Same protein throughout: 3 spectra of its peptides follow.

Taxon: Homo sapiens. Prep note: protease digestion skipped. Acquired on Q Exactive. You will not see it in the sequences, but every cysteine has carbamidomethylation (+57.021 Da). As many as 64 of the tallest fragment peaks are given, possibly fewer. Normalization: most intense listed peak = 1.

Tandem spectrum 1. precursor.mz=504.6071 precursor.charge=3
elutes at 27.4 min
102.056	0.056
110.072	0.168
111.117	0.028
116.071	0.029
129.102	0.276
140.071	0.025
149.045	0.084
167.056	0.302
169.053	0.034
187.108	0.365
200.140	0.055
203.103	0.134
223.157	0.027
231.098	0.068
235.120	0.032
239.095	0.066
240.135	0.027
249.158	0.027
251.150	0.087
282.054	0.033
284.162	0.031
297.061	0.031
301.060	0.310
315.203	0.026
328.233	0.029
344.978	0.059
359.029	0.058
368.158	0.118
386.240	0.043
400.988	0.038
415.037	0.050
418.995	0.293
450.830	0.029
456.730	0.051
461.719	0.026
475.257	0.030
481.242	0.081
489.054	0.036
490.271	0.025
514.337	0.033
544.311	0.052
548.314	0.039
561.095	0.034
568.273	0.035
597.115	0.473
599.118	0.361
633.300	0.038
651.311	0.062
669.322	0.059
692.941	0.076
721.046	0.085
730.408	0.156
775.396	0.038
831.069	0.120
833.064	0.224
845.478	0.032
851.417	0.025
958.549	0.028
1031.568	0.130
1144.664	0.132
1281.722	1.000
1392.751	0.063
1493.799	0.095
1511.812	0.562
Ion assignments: 102.056 [imm. E], 110.072 [imm. H], 187.108 [y_2], 203.103 [a_2], 231.098 [b_2], 249.158 [y_5-NH3 2+], 315.203 [y_3], 328.233 [KAK internal], 368.158 [b_3], 386.240 [y_4], 481.242 [b_4], 514.337 [y_5], 568.273 [b_5], 651.311 [b_6-H2O], 669.322 [b_6], 730.408 [y_7], 851.417 [b_8-H2O], 1031.568 [y_10], 1144.664 [y_11], 1281.722 [y_12], 1392.751 [y_13-H2O], 1511.812 [prec]
Putative peptide: TEHLSTLSEKAKPA
How sure: high, 99%

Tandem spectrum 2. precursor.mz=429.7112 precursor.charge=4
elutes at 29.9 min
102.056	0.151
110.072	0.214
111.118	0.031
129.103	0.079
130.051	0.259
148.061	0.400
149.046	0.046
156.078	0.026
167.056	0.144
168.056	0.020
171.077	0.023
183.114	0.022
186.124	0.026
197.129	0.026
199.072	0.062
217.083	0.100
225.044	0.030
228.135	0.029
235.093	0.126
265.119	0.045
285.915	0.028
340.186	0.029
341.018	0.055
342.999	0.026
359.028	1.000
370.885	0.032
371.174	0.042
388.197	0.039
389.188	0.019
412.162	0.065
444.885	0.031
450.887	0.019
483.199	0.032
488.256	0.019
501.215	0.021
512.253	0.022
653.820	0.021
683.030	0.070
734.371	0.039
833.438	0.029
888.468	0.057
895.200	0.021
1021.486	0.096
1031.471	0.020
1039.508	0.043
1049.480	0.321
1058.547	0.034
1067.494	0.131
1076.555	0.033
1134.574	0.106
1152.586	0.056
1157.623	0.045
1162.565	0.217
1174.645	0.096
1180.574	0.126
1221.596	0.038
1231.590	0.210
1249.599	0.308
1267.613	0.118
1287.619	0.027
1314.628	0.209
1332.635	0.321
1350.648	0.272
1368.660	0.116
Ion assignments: 102.056 [a_1], 110.072 [imm. H], 130.051 [y_1-H2O], 148.061 [y_1], 217.083 [y_2-H2O], 235.093 [y_2], 265.119 [a_2], 412.162 [b_3-H2O], 483.199 [b_4-H2O], 501.215 [b_4], 1049.480 [b_9-H2O], 1067.494 [b_9], 1152.586 [a_10], 1162.565 [b_10-H2O], 1180.574 [b_10], 1249.599 [b_11-H2O], 1267.613 [b_11], 1350.648 [b_12-H2O], 1368.660 [b_12]
Putative peptide: EYHAKATEHLSTLSE
How sure: high, 99%

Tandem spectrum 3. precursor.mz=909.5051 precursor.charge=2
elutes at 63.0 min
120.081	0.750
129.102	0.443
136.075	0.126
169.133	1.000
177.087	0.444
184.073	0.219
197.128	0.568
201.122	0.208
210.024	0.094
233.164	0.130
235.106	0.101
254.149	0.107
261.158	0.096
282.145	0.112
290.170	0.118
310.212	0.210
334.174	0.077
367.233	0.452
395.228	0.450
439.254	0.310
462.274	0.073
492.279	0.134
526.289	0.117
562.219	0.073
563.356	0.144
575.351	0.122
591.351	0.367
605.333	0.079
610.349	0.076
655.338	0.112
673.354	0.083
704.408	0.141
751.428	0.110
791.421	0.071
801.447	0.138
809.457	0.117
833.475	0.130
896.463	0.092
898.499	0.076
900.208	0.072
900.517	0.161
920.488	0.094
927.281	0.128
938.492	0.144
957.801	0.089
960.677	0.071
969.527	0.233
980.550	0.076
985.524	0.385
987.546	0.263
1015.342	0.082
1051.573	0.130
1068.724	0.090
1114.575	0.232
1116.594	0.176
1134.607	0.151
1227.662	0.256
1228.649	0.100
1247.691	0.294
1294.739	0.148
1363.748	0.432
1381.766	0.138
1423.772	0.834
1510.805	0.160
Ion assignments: 120.081 [imm. F], 169.133 [PV-CO internal], 177.087 [y_2], 197.128 [PV internal], 201.122 [LS internal], 233.164 [FL-CO internal], 235.106 [SF internal], 254.149 [a_3], 261.158 [FL internal], 282.145 [b_3], 290.170 [y_3], 310.212 [LPV internal], 334.174 [VSF internal], 367.233 [a_4], 395.228 [b_4], 439.254 [PVLE internal], 462.274 [SFKV internal], 492.279 [b_5], 526.289 [PVLES internal], 563.356 [a_6], 591.351 [b_6], 605.333 [y_6-H2O], 673.354 [PVLESF internal], 751.428 [y_7], 833.475 [b_8], 898.499 [y_8], 985.524 [y_9], 1114.575 [y_10], 1227.662 [y_11], 1294.739 [b_12], 1363.748 [b_13-H2O], 1381.766 [b_13], 1423.772 [y_13], 1510.805 [b_14-H2O]
Putative peptide: [Gln->pyro-Glu]-QGLLPVLESFKVSFLSA
How sure: high, 99%

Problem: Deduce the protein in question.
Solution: Apolipoprotein A-I (APOA1, P02647).

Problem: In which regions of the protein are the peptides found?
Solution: EYHAKATEHLSTLSE (215-229), TEHLSTLSEKAKPA (221-234), QGLLPVLESFKVSFLSA (240-256).

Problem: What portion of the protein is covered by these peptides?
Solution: Of 267 residues, they cover 37 (14%).